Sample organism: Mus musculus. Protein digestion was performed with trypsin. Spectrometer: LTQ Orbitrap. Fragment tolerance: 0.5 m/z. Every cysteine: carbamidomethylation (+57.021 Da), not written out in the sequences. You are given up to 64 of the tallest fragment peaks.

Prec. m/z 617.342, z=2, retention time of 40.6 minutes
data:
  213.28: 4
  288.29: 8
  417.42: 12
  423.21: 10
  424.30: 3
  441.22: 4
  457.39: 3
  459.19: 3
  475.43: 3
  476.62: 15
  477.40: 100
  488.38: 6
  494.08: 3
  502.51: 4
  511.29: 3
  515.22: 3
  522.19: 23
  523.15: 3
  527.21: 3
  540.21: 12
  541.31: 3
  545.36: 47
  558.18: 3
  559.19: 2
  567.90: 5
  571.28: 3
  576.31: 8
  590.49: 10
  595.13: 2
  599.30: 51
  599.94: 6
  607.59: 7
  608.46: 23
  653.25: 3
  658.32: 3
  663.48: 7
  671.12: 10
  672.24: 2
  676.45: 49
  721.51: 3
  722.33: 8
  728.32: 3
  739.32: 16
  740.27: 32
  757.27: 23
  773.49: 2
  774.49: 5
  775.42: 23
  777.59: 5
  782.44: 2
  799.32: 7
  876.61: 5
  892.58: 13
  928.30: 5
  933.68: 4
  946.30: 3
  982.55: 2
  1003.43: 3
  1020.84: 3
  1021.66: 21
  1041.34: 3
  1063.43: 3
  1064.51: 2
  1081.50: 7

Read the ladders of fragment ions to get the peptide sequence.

A precursor at m/z 617.342 with charge 2+ means a neutral mass of 1232.669 Da.

y series, C-terminal residue first, counted from water plus a proton (19.018):
y 477.40: +458.38 = a stretch of undetermined residues
y 576.31: +98.91 = V
y 663.48: +87.17 = S
y 777.59: +114.11 = N
y 892.58: +114.99 = D
y 1021.66: +129.08 = E
Step from the last y ion to MH+: 212.02 = a gap consistent with D + P, or L/I + V

b series read N-terminus first; origin at a proton (1.007):
b2 213.28: +212.27 = a gap consistent with D + P, or L/I + V
b4 457.39: +244.11 = a gap consistent with D + E, or F + P, or L/I + M, or M(+15.99) + P
b5 571.28: +113.89 = N
b6 658.32: +87.04 = S
b7 757.27: +98.95 = V
b9 982.55: +225.28 = a gap consistent with K/Q + P
b10 1081.50: +98.95 = V
What remains between the final b ion and the whole peptide (MH+, less water)? 134.17 = a stretch of undetermined residues

Together the steps give (212.27 Da)EDNSV(225.28 Da)V(134.17 Da), with each open stretch written as its mass.

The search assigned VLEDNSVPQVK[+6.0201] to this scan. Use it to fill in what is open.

212.27 = VL (calculated 212.152)
225.28 = PQ (calculated 225.111)
134.17 = K[+6.0201] (calculated 134.115)
Peptide mass: 1232.671 Da (calculated).

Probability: 0.99
Peaks accounted for: 477.40 [y4] | 608.46 [p-18^2+] | 757.27 [b7] | 1021.66 [y9] | 739.32 [b7-18] | 892.58 [y8] | 576.31 [y5] | 1081.50 [b10] | 663.48 [y6] | 567.90 [y10^2+] | 777.59 [y7] | 213.28 [b2] | 658.32 [b6] | 571.28 [b5] | 457.39 [b4] | 982.55 [b9]